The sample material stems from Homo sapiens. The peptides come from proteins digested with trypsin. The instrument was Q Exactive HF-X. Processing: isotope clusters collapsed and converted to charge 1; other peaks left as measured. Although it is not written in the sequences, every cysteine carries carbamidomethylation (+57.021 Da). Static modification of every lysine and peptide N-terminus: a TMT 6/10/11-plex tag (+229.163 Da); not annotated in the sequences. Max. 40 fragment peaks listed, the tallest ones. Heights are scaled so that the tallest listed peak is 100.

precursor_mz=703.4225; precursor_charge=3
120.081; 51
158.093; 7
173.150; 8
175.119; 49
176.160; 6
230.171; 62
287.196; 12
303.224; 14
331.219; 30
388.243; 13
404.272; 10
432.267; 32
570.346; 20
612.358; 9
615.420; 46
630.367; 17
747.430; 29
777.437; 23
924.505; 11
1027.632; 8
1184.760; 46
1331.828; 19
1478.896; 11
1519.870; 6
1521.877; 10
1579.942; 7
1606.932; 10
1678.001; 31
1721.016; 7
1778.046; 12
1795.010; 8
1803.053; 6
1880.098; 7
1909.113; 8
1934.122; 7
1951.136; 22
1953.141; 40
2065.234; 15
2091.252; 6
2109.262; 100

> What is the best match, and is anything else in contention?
{"TTPTFFPKDILTLR": "99%"}

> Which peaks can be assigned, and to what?
imm(F)	120.081
y1-17	158.093
y1	175.119
cleaved tag	230.171
a1	303.224
b1	331.219
a2	404.272
b2	432.267
internal-PKD	570.346
b4-18	612.358
y5	615.420
b4	630.367
b9^2	747.430
b5	777.437
b6	924.505
y8	1184.760
y9	1331.828
y10	1478.896
y11	1579.942
b10	1606.932
y13	1778.046
b12-18	1803.053

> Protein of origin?
Lysosomal alpha-glucosidase (GAA, P10253), residues 155 to 168.